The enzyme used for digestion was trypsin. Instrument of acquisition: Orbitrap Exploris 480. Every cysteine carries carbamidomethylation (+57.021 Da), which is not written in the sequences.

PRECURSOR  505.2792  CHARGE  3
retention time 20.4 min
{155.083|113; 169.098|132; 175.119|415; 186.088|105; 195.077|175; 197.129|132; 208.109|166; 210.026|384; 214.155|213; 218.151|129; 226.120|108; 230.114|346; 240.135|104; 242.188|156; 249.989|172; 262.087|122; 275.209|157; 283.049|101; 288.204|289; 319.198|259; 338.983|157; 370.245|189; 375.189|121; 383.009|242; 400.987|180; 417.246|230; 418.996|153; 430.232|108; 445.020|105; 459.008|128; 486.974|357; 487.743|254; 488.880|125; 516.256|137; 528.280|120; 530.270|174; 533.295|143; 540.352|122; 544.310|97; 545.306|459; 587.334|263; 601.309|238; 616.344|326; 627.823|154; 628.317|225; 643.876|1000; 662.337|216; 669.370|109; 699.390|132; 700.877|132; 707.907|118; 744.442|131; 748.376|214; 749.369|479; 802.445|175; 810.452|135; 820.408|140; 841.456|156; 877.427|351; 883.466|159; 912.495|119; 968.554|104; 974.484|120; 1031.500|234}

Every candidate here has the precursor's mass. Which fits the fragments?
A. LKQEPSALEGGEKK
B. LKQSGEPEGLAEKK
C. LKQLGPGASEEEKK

C, namely LKQLGPGASEEEKK. How many b and y ions does each candidate match? 4 for A, 4 for B and 15 for C.

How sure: confident, 99%
Peak assignments:
226.120 int. PGA
242.188 b2
275.209 y2
370.245 b3
375.189 y6++
487.743 y9++
516.256 y10++
533.295 y4
540.352 b5
627.823 y12-H2O++
628.317 y12-NH3++
662.337 y5
700.877 y13++
749.369 y6
820.408 y7
877.427 y8
974.484 y9
1031.500 y10